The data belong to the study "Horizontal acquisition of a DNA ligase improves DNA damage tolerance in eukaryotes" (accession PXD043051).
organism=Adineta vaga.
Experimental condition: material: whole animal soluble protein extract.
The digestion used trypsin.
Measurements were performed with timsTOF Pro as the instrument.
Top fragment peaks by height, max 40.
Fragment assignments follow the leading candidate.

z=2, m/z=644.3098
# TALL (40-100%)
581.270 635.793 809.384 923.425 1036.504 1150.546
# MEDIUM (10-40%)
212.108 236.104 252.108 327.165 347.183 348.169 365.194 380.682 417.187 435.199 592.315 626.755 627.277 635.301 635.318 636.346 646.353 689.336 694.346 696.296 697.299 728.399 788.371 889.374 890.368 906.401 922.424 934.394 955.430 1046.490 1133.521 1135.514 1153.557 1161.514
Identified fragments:
  581.270 y4
  696.296 y5 +D
  809.384 y6 +I
  923.425 y7 +N
  1036.504 y8 +L
  1150.546 y9 +N
  252.108 b2 +HN
  365.194 b3 +L
  592.315 b5 +NI
  435.199 y3-NH3
  906.401 y7-NH3
  1133.521 y9-NH3
  347.183 b3-H2O
  348.169 b3-NH3
  689.336 b6-H2O
  635.301 prec-H2O^2
  635.793 prec-NH3^2
Peptide: HNLNIDENYR, 0.99
Modified residues: none; Explained intensity: 67%; Bonds covered: 6 of 9; Observed mass: 1286.605 Da